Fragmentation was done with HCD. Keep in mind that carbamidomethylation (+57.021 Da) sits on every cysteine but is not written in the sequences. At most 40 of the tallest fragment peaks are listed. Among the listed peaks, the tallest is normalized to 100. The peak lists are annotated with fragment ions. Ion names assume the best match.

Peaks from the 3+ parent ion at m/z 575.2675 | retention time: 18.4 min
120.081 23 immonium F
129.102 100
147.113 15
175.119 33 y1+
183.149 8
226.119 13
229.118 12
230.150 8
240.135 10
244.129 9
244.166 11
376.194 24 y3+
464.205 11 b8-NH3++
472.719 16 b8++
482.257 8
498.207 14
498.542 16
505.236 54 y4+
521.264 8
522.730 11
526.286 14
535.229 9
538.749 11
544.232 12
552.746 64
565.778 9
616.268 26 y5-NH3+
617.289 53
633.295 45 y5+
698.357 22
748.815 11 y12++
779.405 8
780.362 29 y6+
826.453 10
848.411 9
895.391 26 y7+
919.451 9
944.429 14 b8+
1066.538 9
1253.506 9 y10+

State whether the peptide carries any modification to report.
No, none to report.

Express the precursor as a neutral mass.
It is 1722.781 Da, since (m/z − 1.00728) × 3 gives that value.

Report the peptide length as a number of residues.
Peptide length = 14 residues.

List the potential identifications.
* KVDKDNEDFQESNR, near certain